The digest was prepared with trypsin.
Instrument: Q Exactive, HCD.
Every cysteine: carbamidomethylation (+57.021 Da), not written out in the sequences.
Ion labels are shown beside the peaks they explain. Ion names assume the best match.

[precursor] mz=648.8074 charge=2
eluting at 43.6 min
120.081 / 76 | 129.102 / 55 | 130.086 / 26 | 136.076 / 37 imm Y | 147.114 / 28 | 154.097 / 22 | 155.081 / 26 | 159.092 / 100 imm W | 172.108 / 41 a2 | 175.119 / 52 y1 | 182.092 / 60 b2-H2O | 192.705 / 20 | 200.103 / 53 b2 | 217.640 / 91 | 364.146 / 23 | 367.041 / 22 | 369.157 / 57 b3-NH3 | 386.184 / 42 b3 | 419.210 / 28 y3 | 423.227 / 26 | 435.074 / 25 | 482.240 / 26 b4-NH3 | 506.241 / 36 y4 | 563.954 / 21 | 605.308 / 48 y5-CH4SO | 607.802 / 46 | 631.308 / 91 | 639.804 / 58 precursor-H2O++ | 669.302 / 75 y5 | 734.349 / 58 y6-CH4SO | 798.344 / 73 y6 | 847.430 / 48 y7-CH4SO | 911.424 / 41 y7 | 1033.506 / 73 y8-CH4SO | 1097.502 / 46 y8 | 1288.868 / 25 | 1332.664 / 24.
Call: QAWLEYSPM[Oxidation]R
ID confidence: confident
Modified residues: oxidation on M9
Explained intensity: 62%
Backbone bonds with an ion: 7 of 9
Precursor neutral mass: 1295.600 Da
Order not shown by the fragments: Q1-A2, P8-M9